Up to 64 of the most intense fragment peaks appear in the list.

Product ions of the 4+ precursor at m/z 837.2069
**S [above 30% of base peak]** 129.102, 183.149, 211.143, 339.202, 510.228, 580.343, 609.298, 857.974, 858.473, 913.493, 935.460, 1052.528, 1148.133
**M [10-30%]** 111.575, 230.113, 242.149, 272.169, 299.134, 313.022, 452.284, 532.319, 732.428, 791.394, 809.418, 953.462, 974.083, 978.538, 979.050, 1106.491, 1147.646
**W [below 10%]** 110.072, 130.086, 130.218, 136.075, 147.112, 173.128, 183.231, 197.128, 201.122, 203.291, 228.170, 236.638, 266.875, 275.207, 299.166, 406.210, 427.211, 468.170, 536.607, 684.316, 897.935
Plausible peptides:
1. SADHVVSISGVPLQLQPNSIQTKVDSIAWKK - 0.90
Chemical formula: C149H245N41O46 | Precursor mass error: -3.2 ppm | Bond coverage: 11 of 30 | From protein: Natural killer cell receptor 2B4 (CD244, Q9BZW8) | Protein positions: 25-55 | Organism: Homo sapiens | Precursor neutral mass: 3344.798 Da | Order taken from the database: S1-V5, S7-I8, S9-G10, P12-Q14, L15-Q16, P17-D25, S26-I27, A28-W29
Marked peaks:
110.07 → Imm-H
129.10 → y(1)-H2O
130.09 → y(1)-NH3
147.11 → y(1)
275.21 → y(2)
299.13 → int PNS
339.20 → int PLQ
452.28 → int PLQL
510.23 → b(5)
532.32 → y(4)
580.34 → int PLQLQ
609.30 → b(6)
732.43 → y(6)
791.39 → b(8)-H2O
809.42 → b(8)
857.97 → y(15)^2
858.47 → y(15)^2 isotope
913.49 → b(18)-NH3^2
935.46 → b(10)-H2O
953.46 → b(10)
978.54 → y(17)^2
1052.53 → b(11)
1147.65 → y(20)^2

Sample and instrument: The sample comes from Homo sapiens. Precursor fragmentation: HCD.